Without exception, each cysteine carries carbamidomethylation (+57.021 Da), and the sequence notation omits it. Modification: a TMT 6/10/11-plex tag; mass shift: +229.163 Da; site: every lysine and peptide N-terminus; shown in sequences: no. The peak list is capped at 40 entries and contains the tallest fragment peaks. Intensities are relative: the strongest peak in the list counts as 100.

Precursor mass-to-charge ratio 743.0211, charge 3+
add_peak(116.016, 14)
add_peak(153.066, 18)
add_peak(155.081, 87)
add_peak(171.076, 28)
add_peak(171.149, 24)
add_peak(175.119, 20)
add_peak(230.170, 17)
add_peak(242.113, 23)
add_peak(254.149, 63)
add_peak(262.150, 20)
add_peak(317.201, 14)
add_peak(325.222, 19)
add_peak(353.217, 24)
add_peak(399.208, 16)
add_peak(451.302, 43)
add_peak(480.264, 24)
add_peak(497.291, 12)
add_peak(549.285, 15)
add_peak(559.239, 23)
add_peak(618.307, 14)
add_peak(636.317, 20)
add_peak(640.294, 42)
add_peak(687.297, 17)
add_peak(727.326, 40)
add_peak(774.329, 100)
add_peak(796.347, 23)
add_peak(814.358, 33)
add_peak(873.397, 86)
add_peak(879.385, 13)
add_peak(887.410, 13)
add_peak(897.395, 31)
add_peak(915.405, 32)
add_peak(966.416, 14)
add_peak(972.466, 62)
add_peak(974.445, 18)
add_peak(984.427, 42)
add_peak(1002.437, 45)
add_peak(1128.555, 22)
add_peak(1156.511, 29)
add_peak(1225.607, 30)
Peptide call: SYCSSTSPGVVVSQCHSR
Reliability: almost certain
Explained intensity: 81%; Cleavages seen: 17 of 17; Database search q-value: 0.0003; Source protein: Perlecan-like protein (NEMVEDRAFT_v1g213715, A7SKK7); Protein positions: 164-181; Species: Nematostella vectensis; Precursor neutral mass: 2226.041 Da; Residues whose order the peaks leave open: none
Peaks accounted for:
m/z 155.081: int PG
m/z 175.119: y1
m/z 230.170: tag ion
m/z 242.113: int SPG
m/z 254.149: int PGV
m/z 262.150: y2
m/z 317.201: b1
m/z 353.217: int PGVV
m/z 399.208: y3
m/z 480.264: b2
m/z 559.239: y4
m/z 640.294: b3
m/z 687.297: y5
m/z 727.326: b4
m/z 774.329: y6
m/z 796.347: b5-H2O
m/z 814.358: b5
m/z 873.397: y7
m/z 887.410: a6
m/z 897.395: b6-H2O
m/z 915.405: b6
m/z 972.466: y8
m/z 974.445: b16-H2O^2
m/z 984.427: b7-H2O
m/z 1002.437: b7
m/z 1128.555: y10
m/z 1156.511: b9
m/z 1225.607: y11

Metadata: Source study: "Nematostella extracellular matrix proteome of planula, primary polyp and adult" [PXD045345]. Taxonomy: Nematostella vectensis. Digestion of the proteins employed trypsin. Spectra from Q Exactive.